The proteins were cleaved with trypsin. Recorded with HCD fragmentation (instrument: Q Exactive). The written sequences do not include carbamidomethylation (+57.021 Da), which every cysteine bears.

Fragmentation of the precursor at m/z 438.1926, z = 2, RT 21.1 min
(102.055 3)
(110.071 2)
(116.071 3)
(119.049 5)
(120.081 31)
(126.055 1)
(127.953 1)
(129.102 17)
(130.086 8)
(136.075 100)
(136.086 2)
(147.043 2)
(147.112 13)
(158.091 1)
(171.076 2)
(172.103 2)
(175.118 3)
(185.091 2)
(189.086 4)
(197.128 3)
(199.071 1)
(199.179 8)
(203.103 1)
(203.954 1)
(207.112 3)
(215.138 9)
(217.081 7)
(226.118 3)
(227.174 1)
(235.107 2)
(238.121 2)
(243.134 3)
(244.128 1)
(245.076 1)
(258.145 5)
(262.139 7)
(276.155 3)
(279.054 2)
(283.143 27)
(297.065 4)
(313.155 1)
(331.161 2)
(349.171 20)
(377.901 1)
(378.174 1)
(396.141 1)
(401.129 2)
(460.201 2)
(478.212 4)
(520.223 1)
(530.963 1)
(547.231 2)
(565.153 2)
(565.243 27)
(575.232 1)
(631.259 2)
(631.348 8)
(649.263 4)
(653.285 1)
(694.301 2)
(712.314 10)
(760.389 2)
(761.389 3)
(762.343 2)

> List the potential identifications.
YFSESDK, probability 99%

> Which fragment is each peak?
102.055: imm(E); 120.081: imm(F); 129.102: y_1-H2O; 130.086: y_1-NH3; 136.075: imm(Y); 147.112: y_1; 189.086: internal SE-CO; 199.071: internal SE-H2O; 207.112: internal FS-CO; 217.081: internal SE; 235.107: internal FS; 244.128: y_2-H2O; 262.139: y_2; 283.143: a_2; 331.161: y_3-H2O; 349.171: y_3; 460.201: y_4-H2O; 478.212: y_4; 547.231: y_5-H2O; 565.243: y_5; 694.301: y_6-H2O; 712.314: y_6

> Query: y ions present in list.
y1, y2, y3, y4, y5 and y6.

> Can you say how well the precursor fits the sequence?
-0.2 ppm, based on a calculated m/z of 438.1927.